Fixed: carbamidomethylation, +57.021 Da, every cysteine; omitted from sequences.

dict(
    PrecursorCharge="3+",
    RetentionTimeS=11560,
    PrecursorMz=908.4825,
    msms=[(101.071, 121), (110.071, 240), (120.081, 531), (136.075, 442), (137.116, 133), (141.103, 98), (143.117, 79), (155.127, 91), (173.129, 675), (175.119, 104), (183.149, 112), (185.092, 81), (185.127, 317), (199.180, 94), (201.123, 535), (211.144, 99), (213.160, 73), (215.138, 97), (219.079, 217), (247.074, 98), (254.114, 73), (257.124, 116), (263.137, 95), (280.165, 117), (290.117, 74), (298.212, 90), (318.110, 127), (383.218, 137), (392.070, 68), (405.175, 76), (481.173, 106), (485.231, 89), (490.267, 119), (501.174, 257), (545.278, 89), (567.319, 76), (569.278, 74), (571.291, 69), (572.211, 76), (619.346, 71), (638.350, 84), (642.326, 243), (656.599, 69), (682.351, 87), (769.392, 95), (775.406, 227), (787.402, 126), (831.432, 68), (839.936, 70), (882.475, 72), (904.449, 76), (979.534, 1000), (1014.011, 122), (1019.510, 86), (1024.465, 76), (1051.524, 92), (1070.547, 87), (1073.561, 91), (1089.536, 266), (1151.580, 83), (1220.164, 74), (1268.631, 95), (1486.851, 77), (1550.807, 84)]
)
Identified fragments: y1 at 175.119, y3 at 383.218, y5 at 569.278, y6 at 682.351, y7 at 769.392, y8 at 882.475, y9 at 979.534, y9²⁺ at 490.267, y12 at 1268.631, y15²⁺ at 775.406, b2 at 201.123, b6-H2O at 567.319, a2 at 173.129, internal PL-CO at 183.149, internal SP at 185.092, internal AL at 185.127, internal PL at 211.144, internal M[Oxidation]A at 219.079, internal QQ at 257.124, internal M[Oxidation]AA at 290.117, internal PALM[Oxidation]AA at 571.291, immonium Q at 101.071, immonium H at 110.071, immonium Y at 136.075
Call: SLSPSLLGYQQPALM[Oxidation]AAPLSLADAHR
Estimated confidence: strong
PTMs: oxidation on M15 | Formula: C120H195N33O37S | Share of listed intensity explained: 54% | Source protein: Nuclear factor of activated T-cells, cytoplasmic 2 (NFATC2, Q13469) | Organism: Homo sapiens | Precursor neutral mass: 2722.426 Da

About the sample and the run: The sample comes from Homo sapiens. The sample: material: formalin-fixed paraffin-embedded tumor tissue; clinical group: diffuse large B-cell lymphoma; mixed: patient tumor and super-SILAC cell line standard; extract: tryptic peptides, strong anion exchange fractionation. Protease for the digest: trypsin. The spectra were recorded with HCD fragmentation.